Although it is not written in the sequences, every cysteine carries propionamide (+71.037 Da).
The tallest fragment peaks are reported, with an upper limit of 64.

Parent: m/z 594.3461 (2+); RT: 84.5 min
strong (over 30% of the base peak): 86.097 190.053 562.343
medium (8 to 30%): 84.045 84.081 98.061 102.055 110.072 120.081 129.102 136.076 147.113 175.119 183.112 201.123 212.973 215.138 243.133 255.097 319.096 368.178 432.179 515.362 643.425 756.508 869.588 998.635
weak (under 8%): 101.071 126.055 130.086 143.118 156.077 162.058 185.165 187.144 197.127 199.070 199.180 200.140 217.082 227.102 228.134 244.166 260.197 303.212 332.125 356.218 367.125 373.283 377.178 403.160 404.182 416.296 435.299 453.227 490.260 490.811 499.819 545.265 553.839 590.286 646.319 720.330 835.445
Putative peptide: [Acetyl]-M[Oxidation]ELLQVLKR
Estimated confidence: very high
Lower-ranked matches: none
PTMs: acetylation on the N-terminus and oxidation on M1 | Molecular formula: C52H94N14O15S | Theoretical neutral mass: 1186.6744 Da | Precursor mass error: +2.7 ppm | Bond coverage: 8 of 8 | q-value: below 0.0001 | Stretches of unproven order: none
Labelled peaks: [(84.045, "imm E-H2O"), (84.081, "imm K-NH3"), (86.097, "imm L/I"), (101.071, "imm Q"), (102.055, "imm E"), (162.058, "a1"), (175.119, "y1"), (190.053, "b1"), (200.140, "int(QV-CO)"), (215.138, "int(EL-CO)"), (228.134, "int(QV)"), (243.133, "int(EL)"), (255.097, "b2-CH4SO"), (303.212, "y2"), (319.096, "b2"), (356.218, "int(ELL)"), (368.178, "b3-CH4SO"), (404.182, "a3"), (416.296, "y3"), (432.179, "b3"), (435.299, "y7 2+"), (490.811, "y8-H2O 2+"), (499.819, "y8 2+"), (515.362, "y4"), (545.265, "b4"), (562.343, "precursor-CH4SO 2+"), (643.425, "y5"), (756.508, "y6"), (869.588, "y7"), (998.635, "y8")]

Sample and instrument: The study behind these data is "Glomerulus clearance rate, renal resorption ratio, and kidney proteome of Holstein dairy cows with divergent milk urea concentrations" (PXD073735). The sample was sourced from Bos taurus. Sample details: strain: German Holstein; material: kidney cortex and medulla; medium: total mixed ration, 15% crude protein. Digestion enzyme: trypsin. Mass spectrometer: Q Exactive HF.